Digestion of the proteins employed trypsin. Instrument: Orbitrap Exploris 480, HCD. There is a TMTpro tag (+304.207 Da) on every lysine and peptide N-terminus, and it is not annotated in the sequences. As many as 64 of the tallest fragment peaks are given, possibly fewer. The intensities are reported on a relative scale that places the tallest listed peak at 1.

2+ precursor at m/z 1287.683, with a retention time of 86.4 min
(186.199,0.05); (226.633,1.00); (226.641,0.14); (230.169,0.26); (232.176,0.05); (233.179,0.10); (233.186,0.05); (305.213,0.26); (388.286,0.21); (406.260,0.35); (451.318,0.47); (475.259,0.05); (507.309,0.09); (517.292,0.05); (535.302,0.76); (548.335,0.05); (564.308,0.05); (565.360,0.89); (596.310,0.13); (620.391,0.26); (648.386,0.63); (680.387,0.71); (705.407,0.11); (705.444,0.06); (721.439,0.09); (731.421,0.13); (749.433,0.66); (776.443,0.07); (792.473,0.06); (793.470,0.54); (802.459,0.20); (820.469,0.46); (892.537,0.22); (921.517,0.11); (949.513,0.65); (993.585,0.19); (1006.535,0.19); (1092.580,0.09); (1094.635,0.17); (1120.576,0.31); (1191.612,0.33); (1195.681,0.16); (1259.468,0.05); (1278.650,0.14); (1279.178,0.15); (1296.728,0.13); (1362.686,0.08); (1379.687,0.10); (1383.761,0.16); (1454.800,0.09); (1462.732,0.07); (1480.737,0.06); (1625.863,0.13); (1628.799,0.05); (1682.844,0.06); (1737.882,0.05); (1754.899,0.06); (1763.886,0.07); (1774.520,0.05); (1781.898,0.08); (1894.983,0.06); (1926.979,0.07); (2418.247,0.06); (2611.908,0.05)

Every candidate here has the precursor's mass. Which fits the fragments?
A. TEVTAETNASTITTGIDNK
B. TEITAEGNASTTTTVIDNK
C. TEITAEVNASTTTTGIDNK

Selected: B, TEITAEGNASTTTTVIDNK. Count of matched b and y ions: 9 for A, 29 for B and 15 for C.

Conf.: secure, 99%
Fragment assignments:
y1: 451.32
y2: 565.36
y3: 680.39
y4: 793.47
y5: 892.54
y6: 993.59
y7: 1094.64
y8: 1195.68
y9: 1296.73
y10: 1383.76
y11: 1454.80
y13: 1625.86
y14: 1754.90
y16: 1926.98
b1: 406.26
b2: 535.30
b3: 648.39
b4: 749.43
b5: 820.47
b6: 949.51
b7: 1006.54
b8: 1120.58
b9: 1191.61
b10: 1278.65
b11: 1379.69
b12: 1480.74
b14: 1682.84
b15: 1781.90
b16: 1894.98
y2-NH3: 548.34
y4-NH3: 776.44
y14-NH3: 1737.88
b2-H2O: 517.29
b4-H2O: 731.42
b5-H2O: 802.46
b12-H2O: 1462.73
b15-H2O: 1763.89
a2: 507.31
a3: 620.39
a4: 721.44
a5: 792.47
a6: 921.52
a8: 1092.58
precursor-NH3(2+): 1279.18
cleaved tag: 305.21